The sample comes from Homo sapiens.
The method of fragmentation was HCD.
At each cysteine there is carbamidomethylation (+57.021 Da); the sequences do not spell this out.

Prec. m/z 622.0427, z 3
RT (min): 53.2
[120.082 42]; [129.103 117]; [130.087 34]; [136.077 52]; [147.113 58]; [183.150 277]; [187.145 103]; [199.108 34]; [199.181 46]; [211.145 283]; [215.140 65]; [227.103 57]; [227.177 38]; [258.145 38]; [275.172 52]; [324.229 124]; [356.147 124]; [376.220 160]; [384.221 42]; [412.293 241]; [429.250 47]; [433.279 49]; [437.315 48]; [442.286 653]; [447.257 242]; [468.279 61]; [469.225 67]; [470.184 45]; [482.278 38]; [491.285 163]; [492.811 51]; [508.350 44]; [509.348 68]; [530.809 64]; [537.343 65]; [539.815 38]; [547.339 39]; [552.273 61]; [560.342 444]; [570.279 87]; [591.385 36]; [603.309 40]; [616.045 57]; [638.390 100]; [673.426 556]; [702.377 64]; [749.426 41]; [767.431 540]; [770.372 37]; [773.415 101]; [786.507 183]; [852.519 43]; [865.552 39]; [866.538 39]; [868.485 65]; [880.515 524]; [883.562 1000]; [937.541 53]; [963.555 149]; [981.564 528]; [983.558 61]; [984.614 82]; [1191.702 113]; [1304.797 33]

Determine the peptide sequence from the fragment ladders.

The precursor's neutral mass is 1863.106 Da, given m/z 622.0427 and charge 3+.

y-ion ladder, read starting at the C-terminus, from H2O plus a proton (19.018):
y1 147.113: +128.095 = K
y2 275.172: +128.059 = Q
y3 376.220: +101.048 = T
y4 447.257: +71.037 = A
y5 560.342: +113.085 = L/I
y6 673.426: +113.084 = L/I
y7 786.507: +113.081 = L/I
y8 883.562: +97.055 = P
y9 984.614: +101.052 = T
Difference between MH+ and the last y ion: 879.50 = an unresolved gap

b ladder, read from the N-terminal end, beginning with a proton (1.007):
b ion 412.293: +411.286 = an unresolved gap
b ion 509.348: +97.055 = P
b ion 638.390: +129.042 = E
b ion 767.431: +129.041 = E
b ion 880.515: +113.084 = L/I
b ion 981.564: +101.049 = T
b ion 1191.702: +210.138 = a gap (could be L/I + P, in either order)
b ion 1304.797: +113.095 = L/I

So far the sequence reads {411.286}PEELTPLLLATQK, with masses in place of the unread parts. Any L could be I.

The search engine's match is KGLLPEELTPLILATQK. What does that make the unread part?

- KGLL: calculated 411.285, observed 411.286
The peptide's calculated mass is 1863.108 Da.

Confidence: very high, 99%
Ions assigned: y1-H2O at 129.10 | y1-NH3 at 130.09 | y1 at 147.11 | int LP-CO at 183.15 | int LT-CO at 187.15 | int TP at 199.11 | int LL-CO at 199.18 | int LP at 211.15 | int LT at 215.14 | int PE at 227.10 | int LL at 227.18 | y2-NH3 at 258.15 | y2 at 275.17 | int LLP at 324.23 | int PEE at 356.15 | y3 at 376.22 | b7++ at 384.22 | b4 at 412.29 | y4-H2O at 429.25 | y8-H2O++ at 433.28 | int PLIL at 437.32 | y8++ at 442.29 | y4 at 447.26 | b9-H2O++ at 482.28 | b9++ at 491.29 | y9++ at 492.81 | int PLILA at 508.35 | b5 at 509.35 | b10-H2O++ at 530.81 | b10++ at 539.82 | y5 at 560.34 | int PEELT at 570.28 | p-H2O+++ at 616.05 | b6 at 638.39 | y6 at 673.43 | b7-H2O at 749.43 | b7 at 767.43 | y7 at 786.51 | a8 at 852.52 | y8-H2O at 865.55 | y8-NH3 at 866.54 | b8 at 880.52 | y8 at 883.56 | b9-H2O at 963.56 | b9 at 981.56 | y9 at 984.61 | b11 at 1191.70 | b12 at 1304.80